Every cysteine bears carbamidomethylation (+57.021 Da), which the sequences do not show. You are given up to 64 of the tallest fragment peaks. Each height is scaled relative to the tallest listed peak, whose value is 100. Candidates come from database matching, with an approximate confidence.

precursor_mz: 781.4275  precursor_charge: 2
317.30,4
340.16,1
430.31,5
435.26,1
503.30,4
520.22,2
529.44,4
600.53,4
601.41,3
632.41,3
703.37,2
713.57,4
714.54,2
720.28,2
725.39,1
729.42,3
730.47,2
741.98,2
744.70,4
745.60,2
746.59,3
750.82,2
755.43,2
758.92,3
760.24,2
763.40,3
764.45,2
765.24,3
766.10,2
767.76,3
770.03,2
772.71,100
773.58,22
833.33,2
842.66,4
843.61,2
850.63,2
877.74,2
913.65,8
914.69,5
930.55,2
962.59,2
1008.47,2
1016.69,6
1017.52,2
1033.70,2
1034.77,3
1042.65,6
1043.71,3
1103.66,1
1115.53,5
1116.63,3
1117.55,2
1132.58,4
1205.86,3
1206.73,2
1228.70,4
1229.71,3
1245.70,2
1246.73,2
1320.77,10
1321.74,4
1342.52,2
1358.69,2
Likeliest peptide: QIDYEAELAVIIGK (0.99)
Mods: none; Molecular formula: C71H116N16O23; Monoisotopic mass: 1560.8399 Da; Matched intensity: 67%
Peak labels: prec-H2O²⁺ 772.71; y12 1320.77; y9 913.65; y10 1042.65; y4 430.31; y9 isotope 914.69; b10-NH3 1115.53; y8 842.66; y3 317.30; y6 600.53; y12 isotope 1321.74; b4-NH3 503.30; y7 713.57; y5 529.44; b10 1132.58; b11-NH3 1228.70; y10 isotope 1043.71; y11 1205.86; b10-NH3 isotope 1116.63; b5-NH3 632.41; b11-NH3 isotope 1229.71; b12 1358.69; y8 isotope 843.61; y7 isotope 714.54; b11 1245.70; b11 isotope 1246.73; y11 isotope 1206.73; b6-NH3 703.37

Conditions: The sample comes from Eubacterium limosum. Experimental condition: strain: ATCC 8486; genome: CP019962.1; material: cells; treatment: gamma-butyrobetaine as growth substrate; dose: 50 mM; medium: defined anaerobic low salt medium. The digesting enzyme was trypsin. MS instrument: Orbitrap Fusion. Expect fragment mass errors of up to 0.5 m/z.